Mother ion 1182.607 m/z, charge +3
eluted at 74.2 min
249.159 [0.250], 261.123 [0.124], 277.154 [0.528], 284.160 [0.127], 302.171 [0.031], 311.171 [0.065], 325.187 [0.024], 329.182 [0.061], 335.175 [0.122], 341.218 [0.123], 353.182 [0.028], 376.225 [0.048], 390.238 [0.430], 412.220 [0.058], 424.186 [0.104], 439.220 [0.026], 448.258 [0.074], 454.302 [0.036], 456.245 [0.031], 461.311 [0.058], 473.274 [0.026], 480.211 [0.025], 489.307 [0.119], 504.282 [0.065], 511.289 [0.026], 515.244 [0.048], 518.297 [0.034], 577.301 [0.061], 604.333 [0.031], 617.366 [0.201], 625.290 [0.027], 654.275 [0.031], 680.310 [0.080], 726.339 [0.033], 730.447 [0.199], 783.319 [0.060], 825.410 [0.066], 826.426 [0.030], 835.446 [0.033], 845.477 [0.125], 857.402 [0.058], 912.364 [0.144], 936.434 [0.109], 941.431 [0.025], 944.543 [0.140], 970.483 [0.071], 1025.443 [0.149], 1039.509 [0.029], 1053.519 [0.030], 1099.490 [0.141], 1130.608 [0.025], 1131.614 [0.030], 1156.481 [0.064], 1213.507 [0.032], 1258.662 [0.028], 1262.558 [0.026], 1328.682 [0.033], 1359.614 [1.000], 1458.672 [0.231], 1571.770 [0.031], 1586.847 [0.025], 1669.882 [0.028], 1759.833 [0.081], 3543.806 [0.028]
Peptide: LYIVQIDVGEQSLQTVTSLVPYYTEEELMGK
Certainty: 99%
Chemical formula: C160H253N35O53S
Calculated mass: 3544.7899 Da
Matched intensity: 82%
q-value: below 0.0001
Protein match: tRNA-binding protein (VSAL_II1003, B6ESR2)
Residues: 31-61
Protein's organism: Aliivibrio salmonicida
Neutral mass: 3544.799 Da
Residues the ladder does not order: L1-Y2, G9-E10, S12-Q14, T15-V16, T17-S18, T24-E26, M29-K31
Explained peaks: y(11) (1359.614) | b(2) (277.154) | b(3) (390.238) | a(2) (249.159) | y(12) (1458.672) | b(5) (617.366) | b(6) (730.447) | y(9) (1099.490) | b(8) (944.543) | internal TVT-H2O (284.160) | b(7) (845.477) | internal PY (261.123) | internal IVQ (341.218) | y(3) (335.175) | b(4) (489.307) | y(8) (936.434) | internal PYY (424.186) | y(15) (1759.833) | y(11)++ (680.310) | y(4) (448.258) | internal YIVQ (504.282) | internal QSL-H2O (311.171) | y(5) (577.301) | internal QSL (329.182) | internal PYYTEE (783.319) | a(4) (461.311) | internal YIV (376.225) | internal IVQI (454.302) | b(12)-NH3 (1328.682) | internal TVT (302.171) | internal VQID (456.245) | y(13) (1571.770) | internal PYYTE (654.275) | b(10) isotope (1131.614) | b(11) (1258.662) | b(15)-H2O (1669.882) | internal LVPY (473.274) | y(10) (1262.558) | b(14) (1586.847) | b(10) (1130.608)

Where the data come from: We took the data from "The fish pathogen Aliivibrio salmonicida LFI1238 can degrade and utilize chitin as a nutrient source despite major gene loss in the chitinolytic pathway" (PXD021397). The sample comes from Aliivibrio salmonicida LFI1238. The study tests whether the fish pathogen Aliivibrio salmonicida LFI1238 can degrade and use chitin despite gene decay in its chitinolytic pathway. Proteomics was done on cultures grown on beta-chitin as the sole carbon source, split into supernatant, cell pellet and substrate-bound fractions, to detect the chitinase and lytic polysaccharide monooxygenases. Experimental condition: strain: LFI1238; medium: minimal medium with 1% beta-chitin as sole carbon source; time: mid-exponential phase. The proteins were cleaved with trypsin. Precursors were fragmented using HCD; instrument: Q Exactive.